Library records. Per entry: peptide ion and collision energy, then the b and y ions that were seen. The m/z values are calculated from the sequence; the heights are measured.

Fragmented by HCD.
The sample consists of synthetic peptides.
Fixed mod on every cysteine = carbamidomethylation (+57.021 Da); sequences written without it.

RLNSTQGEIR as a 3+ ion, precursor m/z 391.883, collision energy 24
175.119 <22.4> y1, 270.192 <9.7> b2, 286.661 <2.2> b5++, 288.203 <27.4> y2, 301.666 <3.2> y5++, 384.235 <32.5> b3
417.246 <7.9> y3, 471.267 <36.3> b4, 474.267 <100.0> y4, 572.315 <25.8> b5, 602.326 <79.3> y5, 700.374 <2.7> b6

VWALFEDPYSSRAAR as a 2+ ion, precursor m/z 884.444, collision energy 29
175.119 <18.7> y1, 286.155 <9.0> b2, 357.192 <17.9> b3, 454.241 <100.0> y8++, 470.276 <6.1> b4, 511.754 <3.7> y9++
576.276 <3.7> y10++, 617.345 <4.4> b5, 706.352 <3.2> y12++, 746.387 <4.1> b6, 834.910 <3.8> y14++, 861.414 <15.9> b7
907.474 <48.1> y8, 958.467 <6.1> b8, 1022.501 <3.1> y9, 1298.612 <2.8> y11, 1593.770 <3.0> b14

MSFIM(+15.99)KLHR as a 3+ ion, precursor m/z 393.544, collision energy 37
156.593 <1.3> y2++, 175.119 <100.0> y1, 219.080 <4.8> b2, 277.182 <4.5> y4++, 312.178 <34.4> y2, 350.700 <10.2> y5++
366.148 <0.6> b3, 407.242 <5.3> y6++, 425.262 <43.0> y3, 480.776 <0.9> y7++, 553.357 <43.7> y4, 700.392 <11.2> y5
813.476 <2.9> y6

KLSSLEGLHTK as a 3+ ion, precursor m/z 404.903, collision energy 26
147.113 <5.0> y1, 193.113 <5.4> y3++, 242.186 <3.7> b2, 248.160 <16.1> y2, 249.655 <3.9> y4++, 265.171 <0.6> b5++
278.166 <20.9> y5++, 329.218 <3.5> b3, 329.692 <2.1> b6++, 342.687 <5.9> y6++, 358.203 <0.6> b7++, 385.219 <26.2> y3
399.229 <85.4> y7++, 416.250 <39.2> b4, 442.745 <6.9> y8++, 483.274 <2.9> b9++, 486.261 <20.7> y9++, 498.303 <10.2> y4
529.334 <43.6> b5, 533.798 <7.1> b10++, 542.803 <20.1> y10++, 555.325 <100.0> y5, 658.377 <4.1> b6, 684.367 <56.1> y6
715.398 <8.4> b7, 797.452 <7.5> y7, 828.483 <3.7> b8, 884.484 <8.9> y8, 971.516 <6.9> y9

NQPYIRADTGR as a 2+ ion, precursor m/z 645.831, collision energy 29
175.119 <14.4> y1, 243.109 <19.1> b2, 333.188 <100.0> y3, 519.252 <3.6> y5, 524.780 <25.0> y9++, 588.810 <3.0> y10++
788.437 <2.0> y7, 958.474 <86.8> b8, 1048.553 <13.1> y9, 1116.543 <2.2> b10